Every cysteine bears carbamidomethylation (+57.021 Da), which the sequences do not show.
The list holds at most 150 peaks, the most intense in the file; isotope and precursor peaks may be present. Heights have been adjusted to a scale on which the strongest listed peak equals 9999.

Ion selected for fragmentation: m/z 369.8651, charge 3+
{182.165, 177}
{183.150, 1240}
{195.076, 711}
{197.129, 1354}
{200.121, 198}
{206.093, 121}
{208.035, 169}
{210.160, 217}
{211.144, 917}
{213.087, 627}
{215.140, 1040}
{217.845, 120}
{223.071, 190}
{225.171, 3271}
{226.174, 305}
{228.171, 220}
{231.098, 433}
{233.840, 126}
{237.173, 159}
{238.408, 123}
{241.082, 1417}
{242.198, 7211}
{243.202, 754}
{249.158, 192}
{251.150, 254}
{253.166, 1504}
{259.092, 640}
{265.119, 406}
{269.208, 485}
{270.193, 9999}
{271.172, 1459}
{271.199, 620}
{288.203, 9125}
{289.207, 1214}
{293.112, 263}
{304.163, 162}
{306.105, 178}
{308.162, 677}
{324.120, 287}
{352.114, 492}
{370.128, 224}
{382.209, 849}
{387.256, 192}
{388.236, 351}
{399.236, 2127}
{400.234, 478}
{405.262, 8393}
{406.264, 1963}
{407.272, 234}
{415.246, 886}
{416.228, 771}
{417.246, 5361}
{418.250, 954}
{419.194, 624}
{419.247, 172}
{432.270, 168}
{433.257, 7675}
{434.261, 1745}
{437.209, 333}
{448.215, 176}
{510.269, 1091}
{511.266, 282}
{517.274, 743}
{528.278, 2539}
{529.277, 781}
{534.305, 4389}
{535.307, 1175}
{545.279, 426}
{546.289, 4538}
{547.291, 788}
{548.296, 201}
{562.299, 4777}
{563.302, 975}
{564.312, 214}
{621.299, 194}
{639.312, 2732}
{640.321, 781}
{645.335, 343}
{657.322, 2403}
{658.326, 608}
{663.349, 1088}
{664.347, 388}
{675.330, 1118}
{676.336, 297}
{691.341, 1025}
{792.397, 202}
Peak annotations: y3-H2O(2+) (200.121); int. EE-CO (231.098); int. EE-H2O (241.082); a2 (242.198); a2+i (243.202); b2-NH3 (253.166); int. EE (259.092); int. YE-CO (265.119); b2 (270.193); b2+i (271.199); y2 (288.203); y2+i (289.207); int. YE (293.112); y3-H2O (399.236); a3 (405.262); a3+i (406.264); b3-H2O (415.246); b3-NH3 (416.228); y3 (417.246); y3+i (418.250); b3 (433.257); b3+i (434.261); y4-H2O (528.278); y4-H2O+i (529.277); a4 (534.305); a4+i (535.307); y4 (546.289); y4+i (547.291); y4+2i (548.296); b4 (562.299); b4+i (563.302); y5-H2O (657.322); y5-H2O+i (658.326); a5 (663.349); a5+i (664.347); y5 (675.330); y5+i (676.336); b5 (691.341)
Best match: RLYEEEIR
Probability: 0.85
Close rivals: other (0.15)
Molecular formula: C48H78N14O16 | Theoretical neutral mass: 1106.5720 Da | Error: +1.3 ppm | Intensity explained: 78% | Bond coverage: 5 of 7 | Stretches of unproven order: R1-L2, I7-R8

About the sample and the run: Proteolysis: trypsin. Tandem mass spectra were obtained on Q Exactive by means of HCD fragmentation.